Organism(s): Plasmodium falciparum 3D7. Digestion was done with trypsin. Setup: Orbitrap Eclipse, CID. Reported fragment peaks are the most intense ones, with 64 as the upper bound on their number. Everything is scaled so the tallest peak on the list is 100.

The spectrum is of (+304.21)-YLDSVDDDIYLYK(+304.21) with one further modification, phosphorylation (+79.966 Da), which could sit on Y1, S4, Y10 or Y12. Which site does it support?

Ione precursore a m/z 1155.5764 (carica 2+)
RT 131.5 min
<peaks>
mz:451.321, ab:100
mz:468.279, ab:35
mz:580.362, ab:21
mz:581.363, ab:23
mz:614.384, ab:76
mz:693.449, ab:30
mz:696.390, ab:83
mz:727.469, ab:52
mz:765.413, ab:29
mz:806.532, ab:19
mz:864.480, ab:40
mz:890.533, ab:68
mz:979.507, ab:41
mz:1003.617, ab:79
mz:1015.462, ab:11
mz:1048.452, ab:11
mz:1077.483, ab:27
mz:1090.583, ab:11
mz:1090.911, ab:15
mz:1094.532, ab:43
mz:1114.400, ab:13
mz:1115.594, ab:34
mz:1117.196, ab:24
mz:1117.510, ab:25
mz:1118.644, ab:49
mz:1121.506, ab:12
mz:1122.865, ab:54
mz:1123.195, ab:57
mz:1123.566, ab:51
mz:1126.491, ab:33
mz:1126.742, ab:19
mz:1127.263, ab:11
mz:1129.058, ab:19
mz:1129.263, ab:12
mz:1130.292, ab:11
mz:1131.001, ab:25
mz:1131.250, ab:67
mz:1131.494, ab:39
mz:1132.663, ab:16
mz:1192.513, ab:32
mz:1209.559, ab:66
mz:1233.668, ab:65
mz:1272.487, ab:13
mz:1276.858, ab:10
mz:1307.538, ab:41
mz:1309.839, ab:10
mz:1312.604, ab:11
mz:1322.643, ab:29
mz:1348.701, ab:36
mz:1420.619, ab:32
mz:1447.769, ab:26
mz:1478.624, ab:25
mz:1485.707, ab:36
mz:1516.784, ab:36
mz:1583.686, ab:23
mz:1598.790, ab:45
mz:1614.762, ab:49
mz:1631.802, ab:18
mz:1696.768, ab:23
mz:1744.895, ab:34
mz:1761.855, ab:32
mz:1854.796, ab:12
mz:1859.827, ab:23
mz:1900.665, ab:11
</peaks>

Localization to S4 is in line with b1 at 468.279, b3 at 696.390 and y10 at 1614.762; localization to Y1 is not. Supporting ion data: y4 at 890.533, y5 at 1003.617 and y7 at 1233.668. Fit: S4, not Y10. y2 at 614.384, y4 at 890.533 and y5 at 1003.617 can be explained by S4 but not by Y12. The modified residue is S4: (+304.21)-YLDS(+79.97)VDDDIYLYK(+304.21).

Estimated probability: 99%
Annotated peaks:
y1: 451.321
b1: 468.279
b2: 581.363
y2: 614.384
b3: 696.390
y3: 727.469
b4-98: 765.413
b5-98: 864.480
y4: 890.533
b6-98: 979.507
y5: 1003.617
b6: 1077.483
b7-98: 1094.532
y6: 1118.644
b7: 1192.513
b8-98: 1209.559
y7: 1233.668
b8: 1307.538
b9-98: 1322.643
y8: 1348.701
b9: 1420.619
y9: 1447.769
b10-98: 1485.707
y10-98: 1516.784
b10: 1583.686
b11-98: 1598.790
y10: 1614.762
y11-98: 1631.802
b11: 1696.768
y12-98: 1744.895
b12-98: 1761.855
b12: 1859.827